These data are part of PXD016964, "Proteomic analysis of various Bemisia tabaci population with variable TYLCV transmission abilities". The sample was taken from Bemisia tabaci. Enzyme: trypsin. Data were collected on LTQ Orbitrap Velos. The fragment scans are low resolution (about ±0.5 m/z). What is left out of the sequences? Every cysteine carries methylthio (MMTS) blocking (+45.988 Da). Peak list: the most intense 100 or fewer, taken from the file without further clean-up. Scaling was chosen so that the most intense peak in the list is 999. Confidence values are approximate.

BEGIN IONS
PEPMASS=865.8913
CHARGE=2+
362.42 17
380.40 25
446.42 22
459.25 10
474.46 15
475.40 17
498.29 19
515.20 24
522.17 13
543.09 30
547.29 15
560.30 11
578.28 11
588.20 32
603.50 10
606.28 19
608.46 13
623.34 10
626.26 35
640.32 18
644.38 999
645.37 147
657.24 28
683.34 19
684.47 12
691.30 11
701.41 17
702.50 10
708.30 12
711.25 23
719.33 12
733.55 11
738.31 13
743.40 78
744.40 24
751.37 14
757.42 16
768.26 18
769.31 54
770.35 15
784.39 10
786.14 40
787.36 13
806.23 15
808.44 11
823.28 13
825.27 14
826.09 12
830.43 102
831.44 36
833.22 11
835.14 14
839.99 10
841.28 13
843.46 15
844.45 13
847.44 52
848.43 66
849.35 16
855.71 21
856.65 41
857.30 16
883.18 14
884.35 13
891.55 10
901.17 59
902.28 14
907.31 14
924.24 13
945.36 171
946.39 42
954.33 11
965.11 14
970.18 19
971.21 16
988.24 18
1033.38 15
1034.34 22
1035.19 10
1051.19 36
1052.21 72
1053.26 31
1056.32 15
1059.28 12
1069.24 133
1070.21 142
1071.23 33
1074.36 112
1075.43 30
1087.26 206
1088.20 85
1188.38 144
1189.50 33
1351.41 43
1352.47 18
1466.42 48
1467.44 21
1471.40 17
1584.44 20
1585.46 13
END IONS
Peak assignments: 644.38: y6, 743.40: y7 +V, 830.43: y8 +S, 945.36: y9 +D, 1074.36: y10 +E, 1188.38: y11 +N, 1351.41: y12 +Y, 1466.42: y13 +D, 543.09: b4, 657.24: b5 +N, 786.14: b6 +E, 901.17: b7 +D, 1087.26: b9 +SV, 626.26: y6-H2O, 769.31: b6-NH3, 1069.24: b9-H2O, 1070.21: b9-NH3, 515.20: a4, 856.65: parent-H2O^2, 645.37: y6 iso1, 744.40: y7 iso1, 770.35: b6-NH3 iso1, 831.44: y8 iso1, 902.28: b7 iso1, 946.39: y9 iso1, 1071.23: b9-NH3 iso1, 1075.43: y10 iso1, 1088.20: b9 iso1, 1189.50: y11 iso1, 1352.47: y12 iso1, 1467.44: y13 iso1
Putative peptide: YTDYNEDSVPTGEIK (0.99)
Theoretical neutral mass: 1729.7683 Da
Cleavages seen: 8 of 14
Taxon: Bemisia tabaci
Neutral mass: 1729.768 Da